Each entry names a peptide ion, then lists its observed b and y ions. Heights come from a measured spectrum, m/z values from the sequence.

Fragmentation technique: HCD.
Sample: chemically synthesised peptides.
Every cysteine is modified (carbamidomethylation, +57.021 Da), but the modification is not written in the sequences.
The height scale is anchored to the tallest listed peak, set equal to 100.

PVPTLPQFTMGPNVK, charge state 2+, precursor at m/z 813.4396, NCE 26
147.113 3 y(1)
197.128 10 b(2)
246.181 1 y(2)
294.181 16 b(3)
457.277 2 y(4)
508.313 8 b(5)
514.298 4 y(5)
559.787 9 y(10)²⁺
616.329 9 y(11)²⁺
645.339 3 y(6)
715.379 100 y(13)²⁺
746.387 4 y(7)
764.913 4 y(14)²⁺
893.455 3 y(8)
1021.514 2 y(9)
1118.566 66 y(10)
1231.650 5 y(11)
1332.698 2 y(12)
1429.751 20 y(13)

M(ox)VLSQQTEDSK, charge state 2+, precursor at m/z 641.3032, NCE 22
147.113 5 y(1)
234.145 16 y(2)
247.111 81 b(2)
349.172 10 y(3)
360.195 64 b(3)
447.227 10 b(4)
461.709 2 y(8)²⁺
478.214 7 y(4)
518.251 6 y(9)²⁺
575.286 5 b(5)
579.262 16 y(5)
703.344 7 b(6)
707.321 18 y(6)
804.392 4 b(7)
835.379 19 y(7)
922.411 100 y(8)
933.435 4 b(8)
1035.495 100 y(9)
1048.462 8 b(9)
1134.564 4 y(10)

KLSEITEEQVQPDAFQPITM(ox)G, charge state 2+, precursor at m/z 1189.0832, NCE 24
223.075 2 y(2)
324.122 25 y(3)
534.259 100 y(5)
571.345 5 b(5)
662.318 14 y(6)
672.393 4 b(6)
784.894 1 b(14)²⁺
801.435 5 b(7)
809.386 4 y(7)
880.423 4 y(8)
922.457 6 b(16)²⁺
930.478 8 b(8)
970.984 2 b(17)²⁺
1027.526 6 b(18)²⁺
1058.536 8 b(9)
1078.050 6 b(19)²⁺
1092.503 57 y(10)
1151.567 5 b(20)²⁺
1157.605 30 b(10)
1220.562 14 y(11)
1285.663 52 b(11)

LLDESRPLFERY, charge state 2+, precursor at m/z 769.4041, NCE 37
182.081 9 y(1)
227.175 24 b(2)
338.182 33 y(2)
342.202 21 b(3)
412.719 4 y(6)²⁺
467.225 8 y(3)
471.245 4 b(4)
490.769 3 y(7)²⁺
534.285 50 y(8)²⁺
558.277 2 b(5)
598.807 54 y(9)²⁺
614.293 14 y(4)
656.320 9 y(10)²⁺
678.867 23 b(11)²⁺
712.862 5 y(11)²⁺
714.378 25 b(6)
727.377 8 y(5)
811.431 3 b(7)
824.430 100 y(6)
924.515 9 b(8)
980.531 1 y(7)
1071.583 9 b(9)
1200.626 20 b(10)

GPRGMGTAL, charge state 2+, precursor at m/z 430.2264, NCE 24
132.102 54 y(1)
155.081 1 b(2)
203.139 33 y(2)
311.183 1 b(3)
329.160 5 b(7)²⁺
364.679 24 b(8)²⁺
499.245 5 b(5)
556.266 10 b(6)
657.314 53 b(7)
728.351 100 b(8)

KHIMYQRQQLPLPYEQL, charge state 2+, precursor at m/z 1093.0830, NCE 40
132.102 30 y(1)
260.160 45 y(2)
266.161 100 b(2)
379.245 71 b(3)
510.286 37 b(4)
607.317 43 b(9)²⁺
649.319 79 y(5)
663.859 39 b(10)²⁺
673.349 27 b(5)
712.385 20 b(11)²⁺
801.408 15 b(6)
817.453 12 b(13)²⁺
957.509 43 b(7)
1085.567 38 b(8)
1213.626 36 b(9)
1326.710 20 b(10)

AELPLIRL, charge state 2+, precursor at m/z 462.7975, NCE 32
132.102 1 y(1)
201.087 47 b(2)
288.203 3 y(2)
306.216 33 y(5)²⁺
314.171 2 b(3)
362.758 2 y(6)²⁺
401.287 9 y(3)
411.224 1 b(4)
514.371 13 y(4)
611.424 100 y(5)
724.508 18 y(6)
793.493 1 b(7)
853.551 1 y(7)

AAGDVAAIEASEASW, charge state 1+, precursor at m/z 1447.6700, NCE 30
143.081 4 b(2)
205.097 2 y(1)
292.129 6 y(2)
315.130 25 b(4)
363.166 2 y(3)
414.198 54 b(5)
485.235 81 b(6)
556.273 100 b(7)
579.241 3 y(5)
650.278 2 y(6)
669.357 44 b(8)
779.321 2 y(7)
798.399 33 b(9)
869.436 17 b(10)
956.468 5 b(11)
1085.511 3 b(12)
1156.548 2 b(13)